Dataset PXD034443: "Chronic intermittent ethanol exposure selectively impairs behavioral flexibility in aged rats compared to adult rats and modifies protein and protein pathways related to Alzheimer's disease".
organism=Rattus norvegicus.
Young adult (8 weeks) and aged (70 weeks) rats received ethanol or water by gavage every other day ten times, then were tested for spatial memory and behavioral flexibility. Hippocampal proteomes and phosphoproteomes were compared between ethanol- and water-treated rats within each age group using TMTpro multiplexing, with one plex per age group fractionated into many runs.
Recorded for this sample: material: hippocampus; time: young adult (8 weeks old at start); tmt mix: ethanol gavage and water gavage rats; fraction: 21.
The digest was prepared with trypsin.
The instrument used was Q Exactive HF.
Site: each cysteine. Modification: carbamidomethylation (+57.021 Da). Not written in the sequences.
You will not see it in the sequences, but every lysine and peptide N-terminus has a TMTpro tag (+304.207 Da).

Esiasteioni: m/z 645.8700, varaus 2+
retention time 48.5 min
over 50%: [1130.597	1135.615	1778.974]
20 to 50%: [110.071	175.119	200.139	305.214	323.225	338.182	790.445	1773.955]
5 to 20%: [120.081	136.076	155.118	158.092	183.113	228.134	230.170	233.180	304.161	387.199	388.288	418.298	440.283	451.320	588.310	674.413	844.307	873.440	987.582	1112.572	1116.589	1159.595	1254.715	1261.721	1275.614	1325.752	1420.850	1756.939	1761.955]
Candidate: LQQLAEER (60%)
Neutral mass: 1289.725 Da
Fragment ions:
m/z 158.09: y1-NH3
m/z 175.12: y1
m/z 304.16: y2
m/z 305.21: tag ion
m/z 418.30: b1
m/z 674.41: b3
m/z 873.44: y7
m/z 987.58: b6